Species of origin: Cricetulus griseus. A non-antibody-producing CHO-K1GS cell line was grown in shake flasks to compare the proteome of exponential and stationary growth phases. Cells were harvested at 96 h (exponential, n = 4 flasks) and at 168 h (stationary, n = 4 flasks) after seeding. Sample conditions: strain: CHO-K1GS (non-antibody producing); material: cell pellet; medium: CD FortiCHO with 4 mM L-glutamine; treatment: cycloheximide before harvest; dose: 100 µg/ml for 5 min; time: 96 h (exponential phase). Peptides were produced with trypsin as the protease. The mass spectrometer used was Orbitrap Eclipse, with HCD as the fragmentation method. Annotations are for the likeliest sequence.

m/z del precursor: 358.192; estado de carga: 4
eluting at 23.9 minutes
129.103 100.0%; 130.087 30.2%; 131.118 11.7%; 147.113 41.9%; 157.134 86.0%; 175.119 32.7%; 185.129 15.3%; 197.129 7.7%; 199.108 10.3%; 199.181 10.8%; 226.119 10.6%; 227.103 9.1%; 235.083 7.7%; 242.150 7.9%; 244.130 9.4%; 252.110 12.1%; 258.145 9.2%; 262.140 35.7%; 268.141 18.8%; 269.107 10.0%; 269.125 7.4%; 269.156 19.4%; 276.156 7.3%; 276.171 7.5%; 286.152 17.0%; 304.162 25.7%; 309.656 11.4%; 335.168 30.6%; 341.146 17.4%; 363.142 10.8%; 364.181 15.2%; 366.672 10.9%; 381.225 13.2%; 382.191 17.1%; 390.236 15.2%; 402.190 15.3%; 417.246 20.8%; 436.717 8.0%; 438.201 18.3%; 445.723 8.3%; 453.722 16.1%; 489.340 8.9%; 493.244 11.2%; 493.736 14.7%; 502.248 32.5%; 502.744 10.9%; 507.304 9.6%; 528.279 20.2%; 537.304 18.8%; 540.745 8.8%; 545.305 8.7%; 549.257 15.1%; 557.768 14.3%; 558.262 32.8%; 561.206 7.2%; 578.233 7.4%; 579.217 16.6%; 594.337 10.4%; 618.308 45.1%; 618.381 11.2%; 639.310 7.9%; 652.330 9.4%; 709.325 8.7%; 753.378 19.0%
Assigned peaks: [(147.11, "y1"), (262.14, "y2"), (390.24, "y3"), (537.30, "y4"), (269.16, "y4^2+"), (652.33, "y5"), (753.38, "y6"), (445.72, "y7^2+"), (502.74, "y8^2+"), (185.13, "b2"), (129.10, "y1-18"), (130.09, "y1-17"), (244.13, "y2-18"), (436.72, "y7-18^2+"), (493.74, "y8-18^2+"), (557.77, "y9-18^2+"), (558.26, "y9-17^2+"), (157.13, "a2")]
Ranking:
1) AILQNHTDFKDK, secure, 99%
PTMs: none
Share of listed intensity explained: 43%
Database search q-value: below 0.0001
Source protein: Histone-arginine methyltransferase CARM1 (Carm1, A0A8C2MYC8)
Protein positions: 176-187
Organism: Cricetulus griseus